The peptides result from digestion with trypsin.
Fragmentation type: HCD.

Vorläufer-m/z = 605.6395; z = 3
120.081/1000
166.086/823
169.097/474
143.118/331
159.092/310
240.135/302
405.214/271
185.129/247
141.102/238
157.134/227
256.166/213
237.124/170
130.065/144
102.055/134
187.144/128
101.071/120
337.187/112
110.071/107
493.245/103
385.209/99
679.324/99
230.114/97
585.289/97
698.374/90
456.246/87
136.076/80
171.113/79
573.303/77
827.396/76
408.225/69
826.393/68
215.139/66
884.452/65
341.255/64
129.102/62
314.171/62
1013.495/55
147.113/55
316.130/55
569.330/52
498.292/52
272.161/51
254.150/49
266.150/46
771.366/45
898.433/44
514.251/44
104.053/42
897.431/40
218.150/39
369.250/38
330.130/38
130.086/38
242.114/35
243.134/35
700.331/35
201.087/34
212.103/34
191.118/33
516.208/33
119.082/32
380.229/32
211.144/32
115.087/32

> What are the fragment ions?
* 120.081 = imm(F)
* 166.086 = y1
* 169.097 = internal PA
* 159.092 = imm(W)
* 240.135 = internal APA
* 405.214 = y4
* 185.129 = b2
* 141.102 = internal PA-CO
* 157.134 = a2
* 256.166 = b3
* 237.124 = y2
* 102.055 = imm(E)
* 101.071 = imm(Q)
* 337.187 = internal PAPA
* 385.209 = internal AAIE
* 230.114 = internal TQ
* 698.374 = b7
* 573.303 = y6
* 408.225 = internal PAPAA
* 215.139 = internal IE-CO
* 884.452 = b8
* 341.255 = a4
* 314.171 = internal AIE
* 1013.495 = b9
* 316.130 = internal EW
* 569.330 = b6
* 498.292 = b5
* 266.150 = internal PAP
* 369.250 = b4
* 330.130 = internal EAE
* 243.134 = internal IE
* 201.087 = internal EA
* 212.103 = internal TQ-H2O
* 516.208 = internal EAEW

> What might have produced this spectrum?
LAAIEAEWETQPAPAAF
How sure: 99%

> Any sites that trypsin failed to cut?
No missed sites.